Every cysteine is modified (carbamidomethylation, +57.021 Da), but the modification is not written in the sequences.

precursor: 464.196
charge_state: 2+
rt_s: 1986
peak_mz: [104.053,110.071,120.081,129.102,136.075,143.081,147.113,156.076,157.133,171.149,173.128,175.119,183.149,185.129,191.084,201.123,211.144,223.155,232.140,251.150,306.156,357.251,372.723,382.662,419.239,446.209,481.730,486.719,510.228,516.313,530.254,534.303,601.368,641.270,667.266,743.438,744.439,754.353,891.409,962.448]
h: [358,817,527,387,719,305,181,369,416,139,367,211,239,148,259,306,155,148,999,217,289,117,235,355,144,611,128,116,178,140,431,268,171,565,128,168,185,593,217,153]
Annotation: 110.071: H immonium, 120.081: F immonium, 136.075: Y immonium, 156.076: y1, 382.662: y6^2, 667.266: y5
Sequence: YPCFGFH, 60%
Measured neutral mass: 926.377 Da

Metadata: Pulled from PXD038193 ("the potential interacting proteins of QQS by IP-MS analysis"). Derived from Arabidopsis thaliana. Digestion: trypsin. The fragmentation method was HCD, and the measurements were made on LTQ.